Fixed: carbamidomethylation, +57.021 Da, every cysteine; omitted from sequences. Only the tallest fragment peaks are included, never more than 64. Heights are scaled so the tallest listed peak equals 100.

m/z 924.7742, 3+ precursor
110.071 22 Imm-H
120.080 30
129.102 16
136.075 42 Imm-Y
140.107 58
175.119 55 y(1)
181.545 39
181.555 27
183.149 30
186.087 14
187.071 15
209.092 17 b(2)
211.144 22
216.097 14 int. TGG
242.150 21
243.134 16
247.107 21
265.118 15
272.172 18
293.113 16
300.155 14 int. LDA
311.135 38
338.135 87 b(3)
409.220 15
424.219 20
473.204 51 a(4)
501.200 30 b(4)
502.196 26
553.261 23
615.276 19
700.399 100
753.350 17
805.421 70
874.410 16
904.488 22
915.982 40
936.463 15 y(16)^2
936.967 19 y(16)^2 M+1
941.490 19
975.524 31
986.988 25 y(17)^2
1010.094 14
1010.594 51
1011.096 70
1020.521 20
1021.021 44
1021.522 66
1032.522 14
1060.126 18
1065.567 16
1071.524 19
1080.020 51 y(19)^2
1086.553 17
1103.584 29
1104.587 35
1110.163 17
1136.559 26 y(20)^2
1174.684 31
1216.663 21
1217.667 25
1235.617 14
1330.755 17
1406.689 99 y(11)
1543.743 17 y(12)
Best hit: (pyro)-QPEYLDATGGTLHPYQMEGLNWLR
Confidence: 0.90
Formula: C125H182N32O38S
Monoisotopic mass: 2771.3014 Da
Precursor error: -0.2 ppm
Cleavages seen: 9 of 23
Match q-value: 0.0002
Species: Homo sapiens
Observed mass: 2771.301 Da
Residues the ladder does not order: Q1-P2, D6-A7, G9-L12, P14-L23
Probable second peptide in the scan: QGFGELLQAVPLADSFR (2+, m/z 924.49): b(2) 186.09, y(3) 409.22, y(7) 805.42, y(8) 904.49, y(9) 975.52, y(10) 1103.58, y(11) 1216.66

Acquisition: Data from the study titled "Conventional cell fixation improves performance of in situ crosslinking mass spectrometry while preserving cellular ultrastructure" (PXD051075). The study covers Escherichia coli and Homo sapiens. Sample conditions: strain: A549; material: cells; treatment: 4% formaldehyde fixation; dose: 1 mM labeling reagent; time: 30 min labeling; medium: Ham's F-12K with 10% FBS. Proteins were proteolysed with trypsin. Acquisition details: instrument Orbitrap Eclipse, fragmentation HCD.